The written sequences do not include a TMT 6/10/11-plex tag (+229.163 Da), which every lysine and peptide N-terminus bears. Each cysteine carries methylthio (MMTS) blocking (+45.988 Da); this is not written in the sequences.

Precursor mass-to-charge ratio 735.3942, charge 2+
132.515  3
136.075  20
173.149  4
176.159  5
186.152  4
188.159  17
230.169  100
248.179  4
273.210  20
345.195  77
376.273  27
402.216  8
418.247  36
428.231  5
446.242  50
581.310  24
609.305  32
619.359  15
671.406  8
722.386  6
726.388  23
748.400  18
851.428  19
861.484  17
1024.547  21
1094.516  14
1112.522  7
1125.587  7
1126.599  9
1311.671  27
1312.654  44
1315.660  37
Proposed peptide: DTYLENEK
Chance of being right: 50%
Could also be: DTYIENEK [50%]
Observed mass: 1468.774 Da
Interpreted peaks, taking the likeliest candidate: immonium Y (136.08) | tag ion (230.17) | b1 (345.20) | y1 (376.27) | a2 (418.25) | b2-H2O (428.23) | b2 (446.24) | a3 (581.31) | b3 (609.31) | y3 (619.36) | b4 (722.39) | parent-H2O^2+ (726.39) | y4 (748.40) | b5 (851.43) | y5 (861.48) | y6 (1024.55) | b7 (1094.52) | y7 (1125.59) | y7 iso1 (1126.60)

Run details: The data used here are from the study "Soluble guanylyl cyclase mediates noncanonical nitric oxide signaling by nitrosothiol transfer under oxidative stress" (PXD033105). The study covers Mus musculus and Rattus norvegicus. The protease here was trypsin. Mass spectrometer: Q Exactive HF.